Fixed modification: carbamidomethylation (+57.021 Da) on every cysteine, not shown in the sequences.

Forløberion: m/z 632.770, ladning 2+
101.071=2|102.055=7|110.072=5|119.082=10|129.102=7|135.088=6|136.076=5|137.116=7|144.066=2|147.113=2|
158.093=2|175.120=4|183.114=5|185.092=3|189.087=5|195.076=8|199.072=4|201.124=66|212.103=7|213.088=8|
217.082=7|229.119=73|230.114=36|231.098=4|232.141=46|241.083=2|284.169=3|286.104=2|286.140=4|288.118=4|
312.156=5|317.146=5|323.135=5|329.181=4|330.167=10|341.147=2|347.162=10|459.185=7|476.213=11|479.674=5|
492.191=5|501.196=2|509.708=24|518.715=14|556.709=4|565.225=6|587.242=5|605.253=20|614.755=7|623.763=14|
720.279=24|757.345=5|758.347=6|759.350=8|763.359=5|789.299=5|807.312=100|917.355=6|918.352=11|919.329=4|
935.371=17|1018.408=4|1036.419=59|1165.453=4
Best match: VETQSDEEN[Deamidated]GR
Confidence: secure
Mods: deamidation on N9 | Protein: DNA-binding protein Ikaros (IKZF1, Q13422) | Neutral mass: 1263.525 Da
Fragment matches:
  101.071 immonium Q
  102.055 immonium E
  158.093 y1-NH3
  175.120 y1
  201.124 a2
  212.103 int. TQ-H2O
  213.088 int. ET-H2O
  229.119 b2
  230.114 int. TQ
  231.098 int. ET
  232.141 y2
  312.156 b3-H2O
  317.146 int. TQS
  330.167 b3
  347.162 y3
  459.185 y4-NH3
  476.213 y4
  509.708 y9-H2O++
  518.715 y9++
  587.242 y5-H2O
  605.253 y5
  623.763 parent-H2O++
  720.279 y6
  789.299 y7-H2O
  807.312 y7
  917.355 y8-H2O
  935.371 y8
  1018.408 y9-H2O
  1036.419 y9
  1165.453 y10

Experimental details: Sampled organism(s): Homo sapiens. Sample details: material: formalin-fixed paraffin-embedded tumor tissue; clinical group: diffuse large B-cell lymphoma; mixed: patient tumor and super-SILAC cell line standard; extract: tryptic peptides, strong anion exchange fractionation. Enzymatic digestion was performed using trypsin. Fragmentation method: HCD.